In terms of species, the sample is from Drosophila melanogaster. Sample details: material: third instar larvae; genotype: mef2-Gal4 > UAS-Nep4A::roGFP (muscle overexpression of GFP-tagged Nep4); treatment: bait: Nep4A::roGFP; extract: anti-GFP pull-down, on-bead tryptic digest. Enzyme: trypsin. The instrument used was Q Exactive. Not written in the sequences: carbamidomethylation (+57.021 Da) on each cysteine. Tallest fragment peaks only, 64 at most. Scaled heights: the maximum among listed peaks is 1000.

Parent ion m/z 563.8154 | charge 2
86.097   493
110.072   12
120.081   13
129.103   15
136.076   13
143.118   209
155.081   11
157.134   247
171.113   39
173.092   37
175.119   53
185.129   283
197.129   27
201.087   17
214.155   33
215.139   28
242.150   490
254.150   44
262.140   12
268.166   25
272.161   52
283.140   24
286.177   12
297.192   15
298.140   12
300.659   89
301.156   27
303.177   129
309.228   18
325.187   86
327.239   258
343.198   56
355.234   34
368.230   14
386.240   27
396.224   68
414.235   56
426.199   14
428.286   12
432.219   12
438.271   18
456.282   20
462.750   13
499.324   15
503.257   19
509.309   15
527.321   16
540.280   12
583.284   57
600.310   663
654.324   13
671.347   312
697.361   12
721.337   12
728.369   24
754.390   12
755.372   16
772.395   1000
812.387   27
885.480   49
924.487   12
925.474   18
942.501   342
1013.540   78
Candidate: LAGITAPAEQR
Match probability: 99%
Elemental formula: C48H83N15O16 | Calculated mass: 1125.6142 Da | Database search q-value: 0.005 | From protein: Neprilysin-4 (Nep4, Q8T062) | Location: 581-591 | Peptide ends: one end was not made by the enzyme | Order not fixed by the main ion series: none
Peak annotations: y1 = 175.119 | y2 = 303.177 | y3 = 432.219 | y4 = 503.257 | y5 = 600.310 | y5 2+ = 300.659 | y6 = 671.347 | y7 = 772.395 | y8 = 885.480 | y9 = 942.501 | y10 = 1013.540 | b2 = 185.129 | b3 = 242.150 | b4 = 355.234 | b5 = 456.282 | b6 = 527.321 | y5-NH3 = 583.284 | y6-NH3 = 654.324 | y7-H2O = 754.390 | y7-NH3 = 755.372 | y9-H2O = 924.487 | y9-NH3 = 925.474 | y9-H2O 2+ = 462.750 | b5-H2O = 438.271 | b6-H2O = 509.309 | a2 = 157.134 | a3 = 214.155 | a4 = 327.239 | a5 = 428.286 | a6 = 499.324 | internal GI-CO = 143.118 | internal TA-H2O = 155.081 | internal GI = 171.113 | internal TA = 173.092 | internal IT-H2O = 197.129 | internal AE = 201.087 | internal IT = 215.139 | internal GIT-H2O = 254.150 | internal ITA-H2O = 268.166 | internal GIT = 272.161 | internal ITA = 286.177 | internal PAE = 298.140 | internal AGIT = 343.198 | internal PAEQ = 426.199 | imm L/I = 86.097